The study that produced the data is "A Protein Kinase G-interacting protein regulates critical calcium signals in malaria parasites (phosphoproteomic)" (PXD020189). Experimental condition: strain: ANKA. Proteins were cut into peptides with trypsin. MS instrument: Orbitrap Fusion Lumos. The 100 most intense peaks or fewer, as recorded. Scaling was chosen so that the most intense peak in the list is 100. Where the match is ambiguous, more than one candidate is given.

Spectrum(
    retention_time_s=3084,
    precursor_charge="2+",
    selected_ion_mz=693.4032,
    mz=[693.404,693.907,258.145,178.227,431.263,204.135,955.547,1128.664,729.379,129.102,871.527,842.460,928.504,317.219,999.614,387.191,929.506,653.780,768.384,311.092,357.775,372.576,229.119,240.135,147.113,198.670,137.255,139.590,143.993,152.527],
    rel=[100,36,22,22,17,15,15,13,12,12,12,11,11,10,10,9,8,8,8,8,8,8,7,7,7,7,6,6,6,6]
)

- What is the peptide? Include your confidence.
  TGVEKDVLINLGK
Assignment confidence: confident, 99%

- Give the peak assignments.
  p^2	693.404
p^2 13C	693.907
b3	258.145
y4	431.263
y2	204.135
b9	955.547
y10	1128.664
b7	729.379
y1-H2O	129.102
y8	871.527
b8	842.460
y3	317.219
y9	999.614
b4	387.191
internal VE	229.119
b3-H2O	240.135
y1	147.113

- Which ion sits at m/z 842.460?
  The signal at m/z 842.460 corresponds to b8, namely the first 8 residues (TGVEKDVL), charge 1+.

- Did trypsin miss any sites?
  Cleavage was missed after K5, for a total of 1.

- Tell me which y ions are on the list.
  y1, y2, y3, y4, y8, y9 and y10.

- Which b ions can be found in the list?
  b3, b4, b7, b8 and b9.